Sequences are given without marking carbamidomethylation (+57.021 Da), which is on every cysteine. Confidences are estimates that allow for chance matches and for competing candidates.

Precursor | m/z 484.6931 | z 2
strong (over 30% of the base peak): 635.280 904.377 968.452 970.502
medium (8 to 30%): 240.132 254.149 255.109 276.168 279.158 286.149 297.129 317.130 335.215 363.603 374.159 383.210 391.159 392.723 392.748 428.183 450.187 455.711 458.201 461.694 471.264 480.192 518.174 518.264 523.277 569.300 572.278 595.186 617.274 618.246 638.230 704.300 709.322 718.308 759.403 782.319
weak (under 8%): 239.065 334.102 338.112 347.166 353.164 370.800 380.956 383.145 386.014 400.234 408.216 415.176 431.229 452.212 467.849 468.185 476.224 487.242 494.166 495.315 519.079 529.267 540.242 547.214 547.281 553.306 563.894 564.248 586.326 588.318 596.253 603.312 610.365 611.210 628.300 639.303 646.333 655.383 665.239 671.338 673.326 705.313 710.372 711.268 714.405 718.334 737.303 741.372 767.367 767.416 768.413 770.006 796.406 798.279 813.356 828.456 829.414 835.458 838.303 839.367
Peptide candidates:
#1 DAM[Oxidation]AEEMR [90%]
PTMs: oxidation on M3 | Chemical formula: C36H61N11O16S2 | Calculated mass: 967.3739 Da | Explained intensity: 12% | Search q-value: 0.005 | Precursor neutral mass: 967.372 Da
Assignments:
  334.102 b3
  383.145 y6-NH3^2
  547.214 y4-NH3
  564.248 y4
  617.274 y5-H2O
  618.246 y5-NH3
  635.280 y5
  782.319 y6

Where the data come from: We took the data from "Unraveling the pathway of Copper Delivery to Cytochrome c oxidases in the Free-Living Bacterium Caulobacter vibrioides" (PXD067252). Sample source (organism): Caulobacter vibrioides NA1000. Experimental condition: strain: NA1000; material: whole cells. Digestion enzyme: trypsin. The spectra were recorded on timsTOF Pro.